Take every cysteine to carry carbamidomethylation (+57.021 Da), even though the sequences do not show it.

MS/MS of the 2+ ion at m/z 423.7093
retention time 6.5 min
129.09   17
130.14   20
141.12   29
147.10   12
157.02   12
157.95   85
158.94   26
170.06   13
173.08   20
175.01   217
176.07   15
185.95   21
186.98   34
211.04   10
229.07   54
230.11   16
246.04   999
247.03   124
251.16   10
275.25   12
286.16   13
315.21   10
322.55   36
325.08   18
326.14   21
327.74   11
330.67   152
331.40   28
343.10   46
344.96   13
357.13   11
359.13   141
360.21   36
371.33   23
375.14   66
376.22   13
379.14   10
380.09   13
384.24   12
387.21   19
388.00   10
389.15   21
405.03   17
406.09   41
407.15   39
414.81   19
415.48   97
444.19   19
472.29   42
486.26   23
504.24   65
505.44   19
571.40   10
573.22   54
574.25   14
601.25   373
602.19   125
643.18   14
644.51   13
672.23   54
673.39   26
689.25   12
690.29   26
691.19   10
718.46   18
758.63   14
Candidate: ADREEAR
Estimated confidence: 99%
Chemical formula: C32H55N13O14; Calculated monoisotopic mass: 845.3991 Da; Mass error: +5.8 ppm; Source protein: Translation initiation factor IF-2 (infB, P0A706); Order taken from the database: A1-D2
Interpreted peaks: y2 (246.04), b5 (601.25), y1 (175.01), y5(2+) (330.67), b5 iso1 (602.19), parent-NH3(2+) (415.48), y1-NH3 (157.95), y3 (375.14), y4 (504.24), a5 (573.22), y2-NH3 (229.07), b6 (672.23), b3 (343.10), b4 (472.29), b2 (186.98), b6 iso1 (673.39), y4-H2O (486.26), b3-NH3 (326.14), y3 iso1 (376.22)

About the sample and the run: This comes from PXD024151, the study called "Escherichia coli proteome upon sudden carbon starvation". The analysed material came from Escherichia coli. Experimental condition: material: cells. Proteins were cut into peptides with trypsin. Precursors were fragmented using CID; instrument: LTQ Orbitrap Elite. MS2 resolution: low (0.5 m/z tolerance).